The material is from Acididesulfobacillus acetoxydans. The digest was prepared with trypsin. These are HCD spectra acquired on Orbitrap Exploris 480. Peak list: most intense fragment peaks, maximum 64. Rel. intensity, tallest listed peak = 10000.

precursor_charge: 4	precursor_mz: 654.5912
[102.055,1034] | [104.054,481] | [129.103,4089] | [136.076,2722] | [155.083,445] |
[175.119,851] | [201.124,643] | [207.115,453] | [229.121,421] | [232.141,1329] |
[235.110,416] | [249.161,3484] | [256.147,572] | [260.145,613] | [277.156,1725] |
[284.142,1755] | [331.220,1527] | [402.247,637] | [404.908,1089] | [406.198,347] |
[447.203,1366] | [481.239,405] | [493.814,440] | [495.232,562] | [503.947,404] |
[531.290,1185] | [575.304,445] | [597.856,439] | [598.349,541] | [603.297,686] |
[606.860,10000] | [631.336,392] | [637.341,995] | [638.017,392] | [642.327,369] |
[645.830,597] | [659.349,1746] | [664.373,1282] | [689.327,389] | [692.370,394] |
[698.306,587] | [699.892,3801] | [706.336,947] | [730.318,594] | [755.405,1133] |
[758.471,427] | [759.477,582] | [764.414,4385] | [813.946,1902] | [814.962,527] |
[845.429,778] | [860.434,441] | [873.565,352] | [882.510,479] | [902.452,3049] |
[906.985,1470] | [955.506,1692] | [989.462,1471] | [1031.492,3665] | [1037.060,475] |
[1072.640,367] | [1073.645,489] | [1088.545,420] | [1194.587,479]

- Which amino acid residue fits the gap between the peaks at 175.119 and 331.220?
  Difference 156.101, in line with arginine (R) (residue mass 156.101).

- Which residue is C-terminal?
  It is arginine (R).

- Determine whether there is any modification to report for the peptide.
  No, there is none to report.

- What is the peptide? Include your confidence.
  MKPWYPGEVEADPETVKLVDRR
How sure: high

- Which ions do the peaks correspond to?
  102.055: imm. E; 104.054: imm. M; 136.076: imm. Y; 155.083: internal PG; 175.119: y1; 201.124: internal TV; 229.121: internal EV; 256.147: internal PW-28; 260.145: b2; 284.142: internal PW; 331.220: y2; 404.908: y10^3; 447.203: internal PWY; 493.814: y8^2; 495.232: b8^2; 575.304: internal KPWY; 597.856: y10-18^2; 598.349: y10-17^2; 606.860: y10^2; 637.341: y17^3; 664.373: y11^2; 699.892: y12^2; 706.336: b5; 730.318: internal PWYPGE; 755.405: y13-18^2; 764.414: y13^2; 813.946: y14^2; 906.985: y16^2; 955.506: y17^2; 989.462: b8
Probably mixed in: LYEGWQEAVGR, 2+, precursor 654.33. Ions: 232.141: y2; 277.156: b2; 402.247: y4; 406.198: b3; 531.290: y5; 659.349: y6; 845.429: y7; 902.452: y8; 1031.492: y9